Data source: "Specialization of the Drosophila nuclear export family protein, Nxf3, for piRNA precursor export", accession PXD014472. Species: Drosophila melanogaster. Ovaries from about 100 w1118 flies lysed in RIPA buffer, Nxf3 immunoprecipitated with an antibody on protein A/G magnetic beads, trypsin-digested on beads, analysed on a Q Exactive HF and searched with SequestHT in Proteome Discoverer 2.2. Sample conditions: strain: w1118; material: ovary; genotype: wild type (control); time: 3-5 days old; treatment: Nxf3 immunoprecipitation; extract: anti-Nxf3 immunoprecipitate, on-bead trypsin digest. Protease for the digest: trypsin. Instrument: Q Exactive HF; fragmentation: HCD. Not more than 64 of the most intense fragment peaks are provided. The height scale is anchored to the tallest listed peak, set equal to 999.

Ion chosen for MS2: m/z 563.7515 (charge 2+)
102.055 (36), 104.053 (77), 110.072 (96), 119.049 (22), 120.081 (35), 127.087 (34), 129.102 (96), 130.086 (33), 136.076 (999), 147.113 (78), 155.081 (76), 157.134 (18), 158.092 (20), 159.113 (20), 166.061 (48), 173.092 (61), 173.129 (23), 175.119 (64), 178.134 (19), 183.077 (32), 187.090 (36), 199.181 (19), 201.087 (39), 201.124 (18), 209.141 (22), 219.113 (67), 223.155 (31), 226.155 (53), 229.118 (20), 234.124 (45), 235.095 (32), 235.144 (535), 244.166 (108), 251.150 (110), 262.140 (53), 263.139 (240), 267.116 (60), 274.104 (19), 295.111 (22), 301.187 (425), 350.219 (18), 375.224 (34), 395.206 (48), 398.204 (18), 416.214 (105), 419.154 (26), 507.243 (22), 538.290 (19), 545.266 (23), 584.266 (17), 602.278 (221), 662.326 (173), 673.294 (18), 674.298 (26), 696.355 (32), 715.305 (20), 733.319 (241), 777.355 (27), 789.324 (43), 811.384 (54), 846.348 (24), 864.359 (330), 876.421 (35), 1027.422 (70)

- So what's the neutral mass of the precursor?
  1125.488 Da, where the mass equals 2 times (m/z − 1.00728).

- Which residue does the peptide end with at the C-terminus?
  K, that is, lysine.

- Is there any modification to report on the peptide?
  Negative.

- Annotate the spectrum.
  y1 +K 147.113
y2 +P 244.166
y3 +G 301.187
y4 +D 416.214
y6 +GE 602.278
y7 +M 733.319
y8 +M 864.359
y9 +Y 1027.422
b2 +VY 263.139
y1-18 129.102
y1-17 130.086
y2-18 226.155
y4-18 398.204
y6-18 584.266
y7-18 715.305
y8-18 846.348
a2 235.144
internal GP-28 127.087
internal GP 155.081
internal YM-28 267.116
internal YM 295.111
imm. E 102.055
imm. M 104.053
imm. Y 136.076

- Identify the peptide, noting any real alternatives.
  #1 VYMMGEDGPK (confidence 99%)
Further peaks fit a co-eluting peptide: EAIDGTYIDK (2+, m/z 562.78): b2 201.087, y2 262.140, y3 375.224, y4 538.290, y6 696.355, y7 811.384